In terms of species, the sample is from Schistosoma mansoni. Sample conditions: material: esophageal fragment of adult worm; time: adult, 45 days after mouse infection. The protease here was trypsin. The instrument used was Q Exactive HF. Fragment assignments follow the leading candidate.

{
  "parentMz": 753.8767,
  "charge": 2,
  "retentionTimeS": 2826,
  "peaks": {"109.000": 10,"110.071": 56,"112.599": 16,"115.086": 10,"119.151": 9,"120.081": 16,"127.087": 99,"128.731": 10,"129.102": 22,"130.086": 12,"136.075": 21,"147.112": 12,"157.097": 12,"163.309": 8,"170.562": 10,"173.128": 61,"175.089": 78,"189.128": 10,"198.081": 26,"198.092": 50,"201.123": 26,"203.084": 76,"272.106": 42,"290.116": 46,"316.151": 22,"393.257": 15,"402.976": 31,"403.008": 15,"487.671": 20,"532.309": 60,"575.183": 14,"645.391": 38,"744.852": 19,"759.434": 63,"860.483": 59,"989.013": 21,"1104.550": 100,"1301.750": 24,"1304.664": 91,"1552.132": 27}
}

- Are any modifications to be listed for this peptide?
  No reportable modification.

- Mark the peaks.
  y(1)-H2O 129.102, y(1)-NH3 130.086, y(1) 147.112, SL-CO internal 173.128, a(2) 175.089, SL internal 201.123, b(2) 203.084, b(3)-H2O 272.106, b(3) 290.116, SLD internal 316.151, y(5) 532.309, y(6) 645.391, y(7) 759.434, y(8) 860.483, y(10) 1104.550, y(12) 1304.664

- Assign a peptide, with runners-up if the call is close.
  AMSLDETNLSAQVK
Chance of being right: 99%

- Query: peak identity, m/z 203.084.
  The ion b(2) gives the peak at m/z 203.084; it corresponds to the first 2 residues (AM), charge 1+.